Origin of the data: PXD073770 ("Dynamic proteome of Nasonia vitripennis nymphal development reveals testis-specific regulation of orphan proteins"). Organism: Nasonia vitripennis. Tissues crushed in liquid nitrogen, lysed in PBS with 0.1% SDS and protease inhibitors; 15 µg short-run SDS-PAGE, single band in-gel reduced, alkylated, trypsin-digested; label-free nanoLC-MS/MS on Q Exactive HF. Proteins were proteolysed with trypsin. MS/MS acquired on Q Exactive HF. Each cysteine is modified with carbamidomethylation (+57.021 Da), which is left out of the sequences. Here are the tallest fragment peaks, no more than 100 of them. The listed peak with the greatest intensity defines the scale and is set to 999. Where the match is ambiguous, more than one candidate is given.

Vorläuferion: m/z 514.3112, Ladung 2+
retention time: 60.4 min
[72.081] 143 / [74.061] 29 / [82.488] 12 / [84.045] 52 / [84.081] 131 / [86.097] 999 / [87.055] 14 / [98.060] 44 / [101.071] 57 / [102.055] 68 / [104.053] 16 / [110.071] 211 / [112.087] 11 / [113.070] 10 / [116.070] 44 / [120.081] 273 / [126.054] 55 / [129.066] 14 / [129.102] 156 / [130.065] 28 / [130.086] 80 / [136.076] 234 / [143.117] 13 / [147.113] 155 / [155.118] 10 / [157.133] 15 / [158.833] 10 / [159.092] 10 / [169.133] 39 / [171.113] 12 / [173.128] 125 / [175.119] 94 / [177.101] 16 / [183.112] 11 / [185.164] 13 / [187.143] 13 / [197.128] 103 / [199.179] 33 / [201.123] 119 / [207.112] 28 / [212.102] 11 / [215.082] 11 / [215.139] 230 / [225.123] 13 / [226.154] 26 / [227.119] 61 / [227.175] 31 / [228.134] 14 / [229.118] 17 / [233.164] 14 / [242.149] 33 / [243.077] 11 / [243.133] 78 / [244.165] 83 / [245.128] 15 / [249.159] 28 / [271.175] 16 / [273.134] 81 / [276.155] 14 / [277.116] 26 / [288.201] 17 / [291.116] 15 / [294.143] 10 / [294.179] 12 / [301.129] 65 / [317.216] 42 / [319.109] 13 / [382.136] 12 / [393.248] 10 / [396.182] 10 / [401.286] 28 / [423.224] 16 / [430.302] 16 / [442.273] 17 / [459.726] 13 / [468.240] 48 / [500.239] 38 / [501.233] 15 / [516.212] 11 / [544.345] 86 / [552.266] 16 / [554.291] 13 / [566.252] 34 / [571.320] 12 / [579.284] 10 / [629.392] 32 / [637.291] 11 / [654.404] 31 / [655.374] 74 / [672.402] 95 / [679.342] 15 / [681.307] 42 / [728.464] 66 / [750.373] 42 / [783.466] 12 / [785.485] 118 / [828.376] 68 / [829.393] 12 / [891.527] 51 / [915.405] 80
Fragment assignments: Imm-E-18 84.045, Imm-K-17 84.081, Imm-L/I 86.097, Imm-N 87.055, Imm-Q 101.071, a1 102.055, y1-18 129.102, y1-17 130.086, y1 147.113, a2 215.139, b2-18 225.123, b2 243.133, y3 317.216, y7^2+ 393.248, y4 430.302, y5 544.345, y6-17 655.374, y6 672.402, y7 785.485
First choice: EILQNLGIK (99%)
Modifications: none
Calculated mass: 1026.6073 Da
Share of listed intensity explained: 44%
Cleavages seen: 6 of 8
Protein match: Uncharacterized protein (100124201, A0A7M7G9H3)
Species: Nasonia vitripennis
Observed mass: 1026.608 Da
Residues the ladder does not order: E1-I2, G7-I8
Looks chimeric with: LSFEEFEK (2+), giving b2 201.123, y2 276.155, y3 423.224, y4 552.266, y5 681.307, y6 828.376, y7 915.405